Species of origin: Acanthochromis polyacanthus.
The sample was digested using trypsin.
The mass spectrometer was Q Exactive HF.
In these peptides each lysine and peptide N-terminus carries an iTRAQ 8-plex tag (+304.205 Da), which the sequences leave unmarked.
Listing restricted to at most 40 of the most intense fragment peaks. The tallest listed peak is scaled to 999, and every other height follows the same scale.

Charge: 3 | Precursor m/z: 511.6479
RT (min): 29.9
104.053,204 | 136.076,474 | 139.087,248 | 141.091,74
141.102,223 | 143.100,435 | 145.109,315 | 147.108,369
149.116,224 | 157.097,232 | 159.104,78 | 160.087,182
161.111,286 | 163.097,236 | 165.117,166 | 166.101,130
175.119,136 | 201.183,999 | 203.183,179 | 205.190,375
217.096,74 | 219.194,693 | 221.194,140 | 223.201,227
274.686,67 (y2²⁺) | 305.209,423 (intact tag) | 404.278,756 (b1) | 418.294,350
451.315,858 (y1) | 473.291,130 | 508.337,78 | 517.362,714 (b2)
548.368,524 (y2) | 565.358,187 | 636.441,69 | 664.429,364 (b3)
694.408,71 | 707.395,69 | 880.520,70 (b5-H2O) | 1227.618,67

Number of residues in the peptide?
8 residues.

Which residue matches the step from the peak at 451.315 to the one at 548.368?
The spacing of 97.053 matches proline (P), whose residue mass is 97.053.

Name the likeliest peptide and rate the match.
VLFFSSPK, very strong, 98%

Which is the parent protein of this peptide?
26S proteasome non-ATPase regulatory subunit 8 (A0A3Q1GK95), residues 205 to 212.

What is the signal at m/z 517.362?
At m/z 517.362 the ion is b2, which denotes the first 2 residues (VL), charge 1+.

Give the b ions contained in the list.
b1, b2 and b3.

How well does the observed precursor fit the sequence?
Taking 511.6481 as the calculated m/z, the error equals -0.3 ppm.